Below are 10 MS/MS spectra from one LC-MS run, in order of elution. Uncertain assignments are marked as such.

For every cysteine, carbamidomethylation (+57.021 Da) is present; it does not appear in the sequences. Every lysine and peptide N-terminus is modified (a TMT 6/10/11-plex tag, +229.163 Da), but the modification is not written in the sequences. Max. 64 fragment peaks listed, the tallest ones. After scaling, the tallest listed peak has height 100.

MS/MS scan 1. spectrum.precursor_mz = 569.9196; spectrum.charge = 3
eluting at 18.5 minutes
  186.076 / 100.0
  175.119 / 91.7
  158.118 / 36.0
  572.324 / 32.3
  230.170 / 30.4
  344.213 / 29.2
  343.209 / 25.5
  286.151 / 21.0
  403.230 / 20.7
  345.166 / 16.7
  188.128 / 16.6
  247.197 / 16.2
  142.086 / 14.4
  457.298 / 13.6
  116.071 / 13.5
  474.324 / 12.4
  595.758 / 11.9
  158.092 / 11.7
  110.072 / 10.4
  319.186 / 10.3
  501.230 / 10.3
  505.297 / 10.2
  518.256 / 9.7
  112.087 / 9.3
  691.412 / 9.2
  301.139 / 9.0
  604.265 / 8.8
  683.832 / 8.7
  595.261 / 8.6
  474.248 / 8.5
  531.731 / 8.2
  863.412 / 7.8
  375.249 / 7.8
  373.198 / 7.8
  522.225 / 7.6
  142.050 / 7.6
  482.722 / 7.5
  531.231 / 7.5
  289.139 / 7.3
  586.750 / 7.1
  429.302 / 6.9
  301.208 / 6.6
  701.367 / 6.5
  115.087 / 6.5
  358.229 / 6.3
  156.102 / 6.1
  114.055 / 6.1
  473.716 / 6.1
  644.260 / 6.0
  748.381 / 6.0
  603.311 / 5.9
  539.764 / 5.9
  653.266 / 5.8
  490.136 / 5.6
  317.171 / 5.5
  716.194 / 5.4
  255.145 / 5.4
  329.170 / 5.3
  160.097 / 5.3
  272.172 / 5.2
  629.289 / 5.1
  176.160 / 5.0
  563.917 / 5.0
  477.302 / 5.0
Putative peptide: NIDEHANEDVER, carrying a calcium ion in place of two protons (+37.947 Da) at an undetermined site (0.90)
Peaks accounted for: 110.072 imm(H), 112.087 imm(R-NH3), 158.092 y1-NH3, 175.119 y1, 230.170 whole tag, 286.151 y2-H2O, 344.213 b1, 403.230 y3, 429.302 a2, 457.298 b2, 490.136 int. HANE[+37.9469], 501.230 y4-NH3, 518.256 y4, 563.917 parent-H2O^3, 572.324 b3, 586.750 b8-H2O^2, 644.260 b9-H2O^2, 653.266 b9^2, 701.367 b4

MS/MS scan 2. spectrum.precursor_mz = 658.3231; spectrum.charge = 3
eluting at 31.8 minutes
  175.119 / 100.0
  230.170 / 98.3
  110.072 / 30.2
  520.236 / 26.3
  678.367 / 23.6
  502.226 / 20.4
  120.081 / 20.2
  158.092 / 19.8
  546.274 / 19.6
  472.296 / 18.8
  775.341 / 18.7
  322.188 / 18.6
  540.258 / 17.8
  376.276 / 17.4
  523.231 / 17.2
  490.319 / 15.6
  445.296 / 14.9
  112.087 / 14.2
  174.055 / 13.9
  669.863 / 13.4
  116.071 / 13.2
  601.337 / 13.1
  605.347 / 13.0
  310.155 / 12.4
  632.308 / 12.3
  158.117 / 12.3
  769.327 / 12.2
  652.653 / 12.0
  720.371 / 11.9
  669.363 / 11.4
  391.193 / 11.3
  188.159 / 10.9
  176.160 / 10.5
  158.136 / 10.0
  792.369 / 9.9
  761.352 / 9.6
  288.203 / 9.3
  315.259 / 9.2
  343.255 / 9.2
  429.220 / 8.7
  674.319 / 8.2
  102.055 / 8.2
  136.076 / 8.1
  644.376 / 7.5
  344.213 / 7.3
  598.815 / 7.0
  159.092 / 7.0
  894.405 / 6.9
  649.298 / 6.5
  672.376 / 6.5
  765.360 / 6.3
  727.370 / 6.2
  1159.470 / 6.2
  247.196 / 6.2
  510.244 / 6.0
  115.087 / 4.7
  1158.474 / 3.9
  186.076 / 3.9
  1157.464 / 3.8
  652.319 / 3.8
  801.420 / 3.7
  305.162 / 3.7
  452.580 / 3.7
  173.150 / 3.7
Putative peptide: LEEAEKAADESER with a calcium ion in place of two protons (+37.947 Da); the site is not settled (0.90)
Peaks accounted for: 102.055 imm(E), 112.087 imm(R-NH3), 158.092 y1-NH3, 175.119 y1, 230.170 whole tag, 315.259 a1, 343.255 b1, 391.193 y3, 472.296 b2, 502.226 y4-H2O, 520.236 y4, 598.815 b6^2, 601.337 b3, 652.319 parent-H2O^3, 652.653 parent-NH3^3, 672.376 b4, 727.370 b9^2

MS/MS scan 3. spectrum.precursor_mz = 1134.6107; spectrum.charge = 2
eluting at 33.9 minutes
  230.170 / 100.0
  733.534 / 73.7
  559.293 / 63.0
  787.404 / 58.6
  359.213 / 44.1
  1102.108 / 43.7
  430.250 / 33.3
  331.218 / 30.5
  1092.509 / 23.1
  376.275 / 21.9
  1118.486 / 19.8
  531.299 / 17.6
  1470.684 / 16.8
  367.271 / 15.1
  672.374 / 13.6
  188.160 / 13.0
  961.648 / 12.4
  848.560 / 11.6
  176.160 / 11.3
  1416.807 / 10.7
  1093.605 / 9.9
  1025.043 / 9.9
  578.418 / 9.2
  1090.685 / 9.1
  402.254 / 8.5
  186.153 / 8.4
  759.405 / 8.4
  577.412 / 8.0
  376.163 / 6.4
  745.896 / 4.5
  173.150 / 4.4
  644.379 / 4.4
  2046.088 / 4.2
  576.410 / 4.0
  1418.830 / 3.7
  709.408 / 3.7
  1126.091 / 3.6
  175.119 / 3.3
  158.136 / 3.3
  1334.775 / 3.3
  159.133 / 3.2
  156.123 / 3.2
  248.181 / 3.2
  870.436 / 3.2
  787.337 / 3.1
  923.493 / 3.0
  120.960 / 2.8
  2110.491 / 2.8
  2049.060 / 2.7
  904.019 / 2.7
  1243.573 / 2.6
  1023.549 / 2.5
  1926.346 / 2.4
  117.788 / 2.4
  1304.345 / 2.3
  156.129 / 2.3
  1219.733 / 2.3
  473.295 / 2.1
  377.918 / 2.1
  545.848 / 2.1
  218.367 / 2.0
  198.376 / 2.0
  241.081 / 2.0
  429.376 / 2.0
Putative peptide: EAELDM[+15.9949]NEELDKK isolated at M+1 (0.98)
Peaks accounted for: 230.170 whole tag, 331.218 a1, 359.213 b1, 376.275 y1, 402.254 a2, 430.250 b2, 473.295 int. DK, 531.299 a3, 559.293 b3, 644.379 a4, 672.374 b4, 733.534 y2, 759.405 a5, 787.404 b5, 848.560 y3, 870.436 b6-CH4SO, 961.648 y4, 1090.685 y5, 1102.108 parent-CH4SO^2, 1219.733 y6, 1416.807 y8-CH4SO, 1470.684 b11-CH4SO

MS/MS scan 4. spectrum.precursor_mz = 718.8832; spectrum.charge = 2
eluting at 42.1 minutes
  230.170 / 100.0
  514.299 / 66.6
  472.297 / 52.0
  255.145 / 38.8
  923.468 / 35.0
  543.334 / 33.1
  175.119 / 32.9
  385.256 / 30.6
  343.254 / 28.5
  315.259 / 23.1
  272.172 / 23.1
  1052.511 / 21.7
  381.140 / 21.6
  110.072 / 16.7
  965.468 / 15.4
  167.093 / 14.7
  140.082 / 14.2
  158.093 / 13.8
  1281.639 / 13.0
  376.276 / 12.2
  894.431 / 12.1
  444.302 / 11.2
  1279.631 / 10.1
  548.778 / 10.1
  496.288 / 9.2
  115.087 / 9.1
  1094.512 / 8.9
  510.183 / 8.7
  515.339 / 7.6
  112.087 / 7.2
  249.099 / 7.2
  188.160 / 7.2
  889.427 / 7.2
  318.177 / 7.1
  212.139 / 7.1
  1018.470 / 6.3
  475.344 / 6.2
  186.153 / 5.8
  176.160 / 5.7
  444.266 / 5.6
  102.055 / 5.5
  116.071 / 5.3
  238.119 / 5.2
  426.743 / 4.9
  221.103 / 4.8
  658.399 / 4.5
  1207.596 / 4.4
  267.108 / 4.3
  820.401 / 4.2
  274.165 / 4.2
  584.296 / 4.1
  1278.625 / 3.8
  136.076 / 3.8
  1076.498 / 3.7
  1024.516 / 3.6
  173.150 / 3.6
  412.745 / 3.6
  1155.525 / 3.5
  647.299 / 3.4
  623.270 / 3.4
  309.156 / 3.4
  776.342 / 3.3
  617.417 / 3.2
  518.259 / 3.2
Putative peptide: LEAPD[-18.0106]ADELPR (0.50) / LEAPDAD[-18.0106]ELPR (0.40)
The peaks do not settle the modification site.
Peaks accounted for, taking the likeliest candidate: 102.055 imm(E), 112.087 imm(R-NH3), 158.093 y1-NH3, 175.119 y1, 230.170 whole tag, 255.145 y2-NH3, 272.172 y2, 315.259 a1, 343.254 b1, 381.140 int. PD[-18.0106]AD, 385.256 y3, 444.302 a2, 472.297 b2, 496.288 y4-H2O, 510.183 int. PD[-18.0106]ADE, 514.299 y4, 515.339 a3, 543.334 b3, 623.270 int. PD[-18.0106]ADEL, 894.431 y8, 923.468 b7, 965.468 y9, 1024.516 a8, 1052.511 b8, 1076.498 y10-H2O, 1094.512 y10

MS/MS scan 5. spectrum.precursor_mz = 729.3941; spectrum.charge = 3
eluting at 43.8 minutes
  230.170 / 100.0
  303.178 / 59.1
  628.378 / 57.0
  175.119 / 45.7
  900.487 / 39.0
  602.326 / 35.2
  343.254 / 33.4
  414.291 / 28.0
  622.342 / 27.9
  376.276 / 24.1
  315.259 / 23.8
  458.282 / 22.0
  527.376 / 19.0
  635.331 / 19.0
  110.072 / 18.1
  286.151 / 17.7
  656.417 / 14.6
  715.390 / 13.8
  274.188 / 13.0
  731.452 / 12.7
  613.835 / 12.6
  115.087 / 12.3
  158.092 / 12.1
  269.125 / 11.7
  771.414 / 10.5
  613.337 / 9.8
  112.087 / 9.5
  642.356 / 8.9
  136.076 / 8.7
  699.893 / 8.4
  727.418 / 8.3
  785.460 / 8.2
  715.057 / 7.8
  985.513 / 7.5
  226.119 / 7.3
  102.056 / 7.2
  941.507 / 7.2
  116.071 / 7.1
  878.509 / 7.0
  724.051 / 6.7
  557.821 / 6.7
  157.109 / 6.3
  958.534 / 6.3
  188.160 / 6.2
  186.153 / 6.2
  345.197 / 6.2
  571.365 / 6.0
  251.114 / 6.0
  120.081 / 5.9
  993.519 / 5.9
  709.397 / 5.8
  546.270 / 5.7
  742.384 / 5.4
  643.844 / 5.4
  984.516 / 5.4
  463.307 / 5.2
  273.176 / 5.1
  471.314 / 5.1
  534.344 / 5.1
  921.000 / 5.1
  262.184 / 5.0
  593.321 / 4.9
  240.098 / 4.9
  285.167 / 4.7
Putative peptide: IALEEDERLERGLEQ[+0.9840]R (0.50) / IALEEDERLERGLEQR isolated at M+1 (0.40)
The 1 Da shift has two readings: isotope or deamidation.
Peaks accounted for, taking the likeliest candidate: 102.056 imm(E), 112.087 imm(R-NH3), 157.109 y1-H2O, 158.092 y1-NH3, 175.119 y1, 230.170 whole tag, 286.151 y2-H2O, 315.259 a1, 343.254 b1, 414.291 b2, 527.376 b3, 593.321 b8^2, 635.331 y10-NH3^2, 643.844 y10^2, 656.417 b4, 742.384 y6-NH3, 785.460 b5, 900.487 b6, 984.516 y8-NH3

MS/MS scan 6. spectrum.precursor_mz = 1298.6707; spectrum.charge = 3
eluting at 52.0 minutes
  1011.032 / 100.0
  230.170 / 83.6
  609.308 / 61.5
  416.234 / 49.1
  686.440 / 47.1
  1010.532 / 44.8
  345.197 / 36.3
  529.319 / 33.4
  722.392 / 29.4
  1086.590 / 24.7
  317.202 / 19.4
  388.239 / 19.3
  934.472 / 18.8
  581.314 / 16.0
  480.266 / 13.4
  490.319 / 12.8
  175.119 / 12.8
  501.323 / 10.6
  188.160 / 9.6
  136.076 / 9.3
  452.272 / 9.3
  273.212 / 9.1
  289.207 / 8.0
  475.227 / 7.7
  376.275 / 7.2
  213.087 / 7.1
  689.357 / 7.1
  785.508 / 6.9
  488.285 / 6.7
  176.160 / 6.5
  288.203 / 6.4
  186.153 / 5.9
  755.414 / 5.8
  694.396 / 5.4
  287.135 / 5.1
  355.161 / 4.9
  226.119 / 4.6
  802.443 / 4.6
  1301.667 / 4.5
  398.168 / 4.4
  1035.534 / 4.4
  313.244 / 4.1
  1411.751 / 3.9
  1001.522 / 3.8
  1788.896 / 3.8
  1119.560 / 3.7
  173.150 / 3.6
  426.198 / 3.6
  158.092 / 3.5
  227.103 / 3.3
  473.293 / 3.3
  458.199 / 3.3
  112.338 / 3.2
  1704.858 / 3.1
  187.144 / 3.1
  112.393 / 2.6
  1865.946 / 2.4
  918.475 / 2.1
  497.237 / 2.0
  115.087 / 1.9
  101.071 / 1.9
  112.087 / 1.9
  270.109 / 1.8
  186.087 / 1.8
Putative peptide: DALPEYSTFDVNMKPVPQ[+0.9840]EACQEVPVNK (0.30) / DALPEYSTFDVNMKPVPQEACQ[+0.9840]EVPVNK (0.30) / DALPEYSTFDVNMKPVPQEACQEVPVNK isolated at M+1 (0.25) / DALPEYSTFDVN[+0.9840]MKPVPQEACQEVPVNK (0.05)
The 1 Da shift has two readings: isotope or deamidation.
Peaks accounted for, taking the likeliest candidate: 101.071 imm(Q), 136.076 imm(Y), 230.170 whole tag, 317.202 a1, 345.197 b1, 376.275 y1, 388.239 a2, 416.234 b2, 473.293 y2-NH3, 490.319 y2, 501.323 a3, 529.319 b3, 686.440 y4, 755.414 b5, 785.508 y5, 918.475 b6, 1035.534 b14^2

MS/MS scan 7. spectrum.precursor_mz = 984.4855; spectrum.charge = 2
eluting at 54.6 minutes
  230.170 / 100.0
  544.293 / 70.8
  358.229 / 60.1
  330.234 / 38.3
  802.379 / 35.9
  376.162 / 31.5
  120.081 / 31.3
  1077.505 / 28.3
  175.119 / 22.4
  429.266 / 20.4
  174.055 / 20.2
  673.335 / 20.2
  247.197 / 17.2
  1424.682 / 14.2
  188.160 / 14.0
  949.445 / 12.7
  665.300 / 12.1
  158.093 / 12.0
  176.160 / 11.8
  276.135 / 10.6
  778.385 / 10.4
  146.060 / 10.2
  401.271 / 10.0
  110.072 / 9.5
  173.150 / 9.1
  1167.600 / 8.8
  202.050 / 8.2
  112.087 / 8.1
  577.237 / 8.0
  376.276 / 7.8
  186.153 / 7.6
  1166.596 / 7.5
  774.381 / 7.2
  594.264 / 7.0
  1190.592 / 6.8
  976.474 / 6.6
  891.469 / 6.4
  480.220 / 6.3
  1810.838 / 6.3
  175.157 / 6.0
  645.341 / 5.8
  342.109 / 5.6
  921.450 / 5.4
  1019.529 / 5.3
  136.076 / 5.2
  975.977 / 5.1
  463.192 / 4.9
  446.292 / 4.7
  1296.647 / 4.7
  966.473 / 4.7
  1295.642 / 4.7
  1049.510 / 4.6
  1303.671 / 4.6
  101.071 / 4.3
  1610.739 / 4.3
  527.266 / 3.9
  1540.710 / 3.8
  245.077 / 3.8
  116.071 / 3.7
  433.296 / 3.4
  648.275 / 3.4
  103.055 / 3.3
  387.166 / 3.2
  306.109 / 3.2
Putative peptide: QADEEFQILANSW[+31.9898]R (0.90)
Peaks accounted for: 101.071 imm(Q), 112.087 imm(R-NH3), 120.081 imm(F), 158.093 y1-NH3, 175.119 y1, 230.170 whole tag, 245.077 int. DE, 276.135 int. FQ, 306.109 int. SW[+31.9898], 330.234 a1, 358.229 b1, 376.162 y2-NH3, 401.271 a2, 429.266 b2, 463.192 y3-NH3, 480.220 y3, 527.266 b3-NH3, 544.293 b3, 577.237 y4-NH3, 594.264 y4, 645.341 a4, 648.275 y5-NH3, 665.300 y5, 673.335 b4, 774.381 a5, 778.385 y6, 802.379 b5, 891.469 y7, 921.450 a6, 949.445 b6, 975.977 parent-NH3^2, 976.474 parent-NH3^2 iso1, 1019.529 y8, 1049.510 a7, 1077.505 b7, 1166.596 y9, 1167.600 y9 iso1, 1190.592 b8, 1295.642 y10, 1296.647 y10 iso1, 1303.671 b9, 1424.682 y11, 1610.739 y13

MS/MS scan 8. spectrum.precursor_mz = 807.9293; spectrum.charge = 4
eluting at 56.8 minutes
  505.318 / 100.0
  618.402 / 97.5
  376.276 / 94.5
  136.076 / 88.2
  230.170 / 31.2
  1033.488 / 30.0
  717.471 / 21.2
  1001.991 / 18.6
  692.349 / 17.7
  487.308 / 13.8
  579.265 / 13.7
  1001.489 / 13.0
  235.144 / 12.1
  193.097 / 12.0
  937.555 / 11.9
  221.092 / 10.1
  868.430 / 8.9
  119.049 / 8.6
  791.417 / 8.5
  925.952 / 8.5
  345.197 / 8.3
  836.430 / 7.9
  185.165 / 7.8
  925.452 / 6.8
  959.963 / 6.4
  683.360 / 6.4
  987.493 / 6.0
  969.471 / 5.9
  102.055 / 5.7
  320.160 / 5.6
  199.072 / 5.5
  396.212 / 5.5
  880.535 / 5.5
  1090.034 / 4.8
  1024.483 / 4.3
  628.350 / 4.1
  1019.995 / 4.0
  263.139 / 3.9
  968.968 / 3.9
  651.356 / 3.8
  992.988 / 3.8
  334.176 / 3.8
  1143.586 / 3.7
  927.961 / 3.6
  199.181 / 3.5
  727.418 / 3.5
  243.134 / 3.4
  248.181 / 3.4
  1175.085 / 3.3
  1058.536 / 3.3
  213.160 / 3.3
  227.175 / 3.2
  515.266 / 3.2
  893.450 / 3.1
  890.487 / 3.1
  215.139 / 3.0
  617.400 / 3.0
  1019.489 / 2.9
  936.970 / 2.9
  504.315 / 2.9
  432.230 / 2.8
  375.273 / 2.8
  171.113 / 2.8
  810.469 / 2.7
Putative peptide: DSM[+15.9949]IVVW[+3.9949]ERPASDGGSEILGYVLEK (0.85)
Peaks accounted for: 102.055 imm(E), 136.076 imm(Y), 171.113 int. LG, 185.165 int. IV-CO, 193.097 int. GY-CO, 199.181 int. IL-CO, 213.160 int. IV, 215.139 int. EI-CO, 221.092 int. GY, 227.175 int. IL, 230.170 whole tag, 235.144 int. YV-CO, 243.134 int. EI, 263.139 int. YV, 320.160 int. GYV, 334.176 int. LGY, 345.197 b1, 376.276 y1, 432.230 b2, 487.308 y2-H2O, 505.318 y2, 515.266 b3-CH4SO, 579.265 b3, 618.402 y3, 628.350 b4-CH4SO, 683.360 b9^2, 692.349 b4, 717.471 y4, 727.418 b5-CH4SO, 791.417 b5, 868.430 b13^2, 880.535 y5, 890.487 b6, 925.452 b15^2, 925.952 b15^2 iso1, 937.555 y6, 959.963 b16-H2O^2, 968.968 b16^2, 969.471 b16^2 iso1, 1024.483 b17-H2O^2, 1033.488 b17^2, 1090.034 b18^2, 1175.085 b20^2

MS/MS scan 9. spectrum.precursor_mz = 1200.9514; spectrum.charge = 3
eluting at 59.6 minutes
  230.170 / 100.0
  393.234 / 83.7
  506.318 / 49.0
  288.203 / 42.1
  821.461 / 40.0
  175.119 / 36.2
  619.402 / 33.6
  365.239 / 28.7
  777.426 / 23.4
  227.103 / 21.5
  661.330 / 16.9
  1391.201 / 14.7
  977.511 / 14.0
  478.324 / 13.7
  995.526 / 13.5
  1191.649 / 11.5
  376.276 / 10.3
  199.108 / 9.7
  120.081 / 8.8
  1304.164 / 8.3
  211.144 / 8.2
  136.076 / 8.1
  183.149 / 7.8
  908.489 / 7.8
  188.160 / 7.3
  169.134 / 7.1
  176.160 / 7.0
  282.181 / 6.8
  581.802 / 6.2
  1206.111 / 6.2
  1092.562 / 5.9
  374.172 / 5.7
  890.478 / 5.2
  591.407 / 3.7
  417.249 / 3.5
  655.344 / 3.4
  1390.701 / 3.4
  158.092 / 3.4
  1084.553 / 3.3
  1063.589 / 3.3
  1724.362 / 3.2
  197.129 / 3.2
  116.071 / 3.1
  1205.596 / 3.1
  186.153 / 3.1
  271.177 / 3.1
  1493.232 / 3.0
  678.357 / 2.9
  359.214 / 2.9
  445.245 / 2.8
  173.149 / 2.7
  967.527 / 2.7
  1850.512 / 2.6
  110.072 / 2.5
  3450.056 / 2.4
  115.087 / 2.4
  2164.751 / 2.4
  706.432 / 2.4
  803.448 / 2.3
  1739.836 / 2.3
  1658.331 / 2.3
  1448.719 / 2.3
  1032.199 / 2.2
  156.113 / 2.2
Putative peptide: YILSDSSPVPEFPLAYLTSENRDVW[+3.9949]AELR (0.85)
Peaks accounted for: 120.081 imm(F), 136.076 imm(Y), 158.092 y1-NH3, 169.134 int. PV-CO, 175.119 y1, 183.149 int. PL-CO, 197.129 int. PV, 199.108 int. PE-CO, 211.144 int. PL, 227.103 int. PE, 230.170 whole tag, 271.177 y2-NH3, 282.181 int. PLA, 288.203 y2, 365.239 a1, 374.172 int. PEF, 393.234 b1, 417.249 y3, 445.245 int. PLAY, 478.324 a2, 506.318 b2, 581.802 y9^2, 591.407 a3, 619.402 b3, 655.344 int. PEFPLA, 661.330 y5-NH3, 678.357 y5, 706.432 b4, 777.426 y6, 803.448 b5-H2O, 821.461 b5, 890.478 b6-H2O, 908.489 b6, 967.527 a7, 977.511 b7-H2O, 995.526 b7, 1191.649 b9, 1205.596 y20^2, 1390.701 y24^2

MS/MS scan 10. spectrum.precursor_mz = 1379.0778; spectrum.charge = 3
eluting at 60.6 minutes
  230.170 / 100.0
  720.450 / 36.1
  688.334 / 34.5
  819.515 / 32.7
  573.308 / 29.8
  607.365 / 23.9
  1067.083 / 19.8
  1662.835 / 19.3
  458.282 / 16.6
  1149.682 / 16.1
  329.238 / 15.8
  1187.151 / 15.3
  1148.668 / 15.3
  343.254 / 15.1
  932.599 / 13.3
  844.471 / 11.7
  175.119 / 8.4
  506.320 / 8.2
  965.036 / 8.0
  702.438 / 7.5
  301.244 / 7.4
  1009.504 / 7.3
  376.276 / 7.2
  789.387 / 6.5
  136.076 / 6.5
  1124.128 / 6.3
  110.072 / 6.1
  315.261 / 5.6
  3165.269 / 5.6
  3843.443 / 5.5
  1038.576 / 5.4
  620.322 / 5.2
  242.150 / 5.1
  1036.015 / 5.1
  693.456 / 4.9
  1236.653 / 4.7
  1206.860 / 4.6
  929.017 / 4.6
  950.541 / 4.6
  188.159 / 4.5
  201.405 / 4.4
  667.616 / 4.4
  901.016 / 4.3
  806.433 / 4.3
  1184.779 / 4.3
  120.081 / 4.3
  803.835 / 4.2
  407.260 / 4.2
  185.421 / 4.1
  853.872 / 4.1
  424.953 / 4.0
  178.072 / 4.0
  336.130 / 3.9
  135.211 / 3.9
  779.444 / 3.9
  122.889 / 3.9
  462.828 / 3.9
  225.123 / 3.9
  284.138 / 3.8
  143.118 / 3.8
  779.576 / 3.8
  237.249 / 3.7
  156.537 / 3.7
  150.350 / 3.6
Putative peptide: VEDDTLQGLKELGAFGLQVPSELGGLGLSNTQYAR isolated at M+1 (0.85)
Peaks accounted for: 120.081 imm(F), 136.076 imm(Y), 175.119 y1, 230.170 whole tag, 242.150 int. LGA, 301.244 a1, 329.238 b1, 458.282 b2, 573.308 b3, 620.322 y5-H2O, 688.334 b4, 779.444 b10^2, 789.387 b5, 929.017 b13^2, 1009.504 y9, 1187.151 b18^2, 1236.653 y12, 1662.835 y16

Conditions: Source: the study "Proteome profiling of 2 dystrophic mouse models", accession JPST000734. Origin (species): Mus musculus. Experimental condition: strain: C57BL/6 background; material: tibialis anterior muscle; health: mixed: healthy and Duchenne muscular dystrophy models; time: 80 weeks of age; multiplexed genotypes: wild type, mdx, mdx52 (3 mice each); fraction: IEF fraction 25. The digest was prepared with trypsin. Fragmentation was carried out by HCD, with Q Exactive as the instrument.